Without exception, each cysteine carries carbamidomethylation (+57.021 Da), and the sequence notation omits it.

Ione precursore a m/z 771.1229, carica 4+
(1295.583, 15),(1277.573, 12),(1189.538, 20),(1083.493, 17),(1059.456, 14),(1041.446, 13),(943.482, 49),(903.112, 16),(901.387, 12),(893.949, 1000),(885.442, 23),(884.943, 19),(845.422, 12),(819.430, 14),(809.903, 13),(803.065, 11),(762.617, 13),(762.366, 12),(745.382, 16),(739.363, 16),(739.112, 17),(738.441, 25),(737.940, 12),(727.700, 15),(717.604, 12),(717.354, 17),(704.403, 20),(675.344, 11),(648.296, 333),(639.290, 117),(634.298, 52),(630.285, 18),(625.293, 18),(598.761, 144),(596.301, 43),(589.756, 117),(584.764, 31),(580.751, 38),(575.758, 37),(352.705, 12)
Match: ESGTGDKPEASHVPAEGATVENVDQATTRK (prob. 0.90)
PTMs: none; Monoisotopic mass: 3080.4647 Da; Share of listed intensity explained: 86%; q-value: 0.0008; From protein: AP-4 complex subunit epsilon-1 (Ap4e1, Q80V94); Neutral mass: 3080.462 Da
Matched peaks:
352.705: y6^2
589.756: b12-H2O^2
596.301: y17^3
598.761: b12^2
639.290: b13-H2O^2
648.296: b13^2
704.403: y6
727.700: y21^3
745.382: y14^2
803.065: y23^3
809.903: y15^2
819.430: y7
845.422: y16^2
884.943: y17-H2O^2
885.442: y17-NH3^2
893.949: y17^2
901.387: b9
903.112: y26^3
943.482: y18^2
1041.446: b11-H2O
1059.456: b11
1189.538: b24^2
1277.573: b13-H2O
1295.583: b13

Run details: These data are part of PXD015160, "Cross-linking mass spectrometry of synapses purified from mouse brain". Biological source: Mus musculus. Conditions of this sample: material: hippocampal synaptosomes; treatment: DSSO cross-linking. Proteolysis: trypsin. How were the spectra acquired? On LTQ Orbitrap, using CID.